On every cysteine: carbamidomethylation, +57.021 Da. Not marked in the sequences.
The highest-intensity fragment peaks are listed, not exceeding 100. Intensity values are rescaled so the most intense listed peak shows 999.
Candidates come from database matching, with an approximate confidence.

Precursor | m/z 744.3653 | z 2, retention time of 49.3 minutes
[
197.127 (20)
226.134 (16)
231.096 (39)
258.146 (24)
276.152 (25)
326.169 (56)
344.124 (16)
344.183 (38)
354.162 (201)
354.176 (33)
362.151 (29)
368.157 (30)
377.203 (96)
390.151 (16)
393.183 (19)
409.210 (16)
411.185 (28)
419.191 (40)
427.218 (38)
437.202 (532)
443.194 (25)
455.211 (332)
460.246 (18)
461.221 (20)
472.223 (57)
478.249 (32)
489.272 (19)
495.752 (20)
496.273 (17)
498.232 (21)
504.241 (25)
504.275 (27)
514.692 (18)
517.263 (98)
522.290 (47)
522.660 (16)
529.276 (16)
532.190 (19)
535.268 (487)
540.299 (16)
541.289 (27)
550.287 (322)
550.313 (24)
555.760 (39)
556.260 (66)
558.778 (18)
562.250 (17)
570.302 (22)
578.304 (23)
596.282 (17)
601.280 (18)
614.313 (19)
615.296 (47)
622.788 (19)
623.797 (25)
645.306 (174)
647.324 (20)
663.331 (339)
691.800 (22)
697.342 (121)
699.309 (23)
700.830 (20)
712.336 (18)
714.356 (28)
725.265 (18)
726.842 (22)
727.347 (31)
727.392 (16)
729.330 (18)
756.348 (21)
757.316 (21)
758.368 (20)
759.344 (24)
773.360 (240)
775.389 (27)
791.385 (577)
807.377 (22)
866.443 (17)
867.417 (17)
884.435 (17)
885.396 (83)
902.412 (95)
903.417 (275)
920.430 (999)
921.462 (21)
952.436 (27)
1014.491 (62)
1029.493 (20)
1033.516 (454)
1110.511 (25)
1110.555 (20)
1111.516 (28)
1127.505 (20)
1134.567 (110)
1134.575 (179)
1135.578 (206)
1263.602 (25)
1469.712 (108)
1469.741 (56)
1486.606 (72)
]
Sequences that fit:
1. [Gln->pyro-Glu]-QIETLEQQGTTEK, high
Elemental formula: C62H102N16O26; Calculated mass: 1486.7151 Da; Precursor error: +0.6 ppm; Explained intensity: 67%; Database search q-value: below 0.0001; Order not shown by the fragments: Q1-I2, E12-K13
Marked peaks: y8 = 920.430; y7 = 791.385; b4-H2O = 437.202; y5 = 535.268; y9 = 1033.516; y6 = 663.331; b4 = 455.211; b5-H2O = 550.287; y8-NH3 = 903.417; b3 = 354.162; b6 = 697.342; y10 = 1134.567; y9^2 = 517.263; y3 = 377.203; y8-H2O = 902.412; a3 = 326.169; internal ET = 231.096; internal IET = 344.183; a4 = 427.218; y4 = 478.249; b10 = 1111.516; y11-NH3^2 = 623.797; y2 = 276.152; y11 = 1263.602; y2-H2O = 258.146; b7-H2O = 807.377; a2 = 197.127; y4-NH3 = 461.221; y4-H2O = 460.246; y10-H2O^2 = 558.778

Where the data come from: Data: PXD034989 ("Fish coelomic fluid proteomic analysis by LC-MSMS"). Digestion: trypsin. Mass spectrometer used: timsTOF Pro.